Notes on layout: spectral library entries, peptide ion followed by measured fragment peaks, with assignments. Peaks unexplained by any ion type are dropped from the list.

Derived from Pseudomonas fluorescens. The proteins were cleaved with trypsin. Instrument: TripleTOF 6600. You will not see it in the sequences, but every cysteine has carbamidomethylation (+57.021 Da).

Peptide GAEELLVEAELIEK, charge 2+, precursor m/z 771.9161
86.095: 994 (immonium L/I)
129.068: 327 (b2)
387.143: 454 (b4)
500.237: 384 (b5)
613.313: 883 (b6)
614.328: 353 (y5-17)
631.357: 515 (y5)
702.399: 645 (y6)
712.383: 672 (b7)
831.442: 1000 (y7)
841.440: 491 (b8)
930.506: 917 (y8)
1154.597: 326 (b11)
1285.696: 621 (y11)
Confidence in the match: 99%

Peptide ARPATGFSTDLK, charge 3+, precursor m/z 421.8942
86.098: 70 (immonium L/I)
120.081: 249 (immonium F)
260.198: 56 (y2)
351.190: 23 (b7^2)
396.235: 57 (b4)
415.895: 39 (p-18^3)
476.266: 132 (y4)
497.282: 98 (b5)
536.291: 43 (b6-18)
554.304: 701 (b6)
563.303: 1000 (y5)
632.335: 130 (p^2)
701.368: 97 (b7)
710.372: 122 (y6)
767.393: 162 (y7)
Confidence in the match: 99%

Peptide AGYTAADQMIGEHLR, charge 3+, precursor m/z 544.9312
86.096: 169 (immonium L/I)
136.076: 659 (immonium Y)
175.117: 88 (y1)
292.128: 140 (b3)
393.182: 112 (b4)
425.258: 61 (y3)
464.216: 89 (b5)
517.236: 83 (b6-18)
611.328: 1000 (y5)
724.410: 656 (y6)
855.450: 298 (y7)
966.493: 58 (y8-17)
983.500: 156 (y8)
1098.529: 170 (y9)
1169.574: 219 (y10)
1240.610: 476 (y11)
1341.653: 983 (y12)
1561.728: 301 (y14)
Confidence in the match: 99%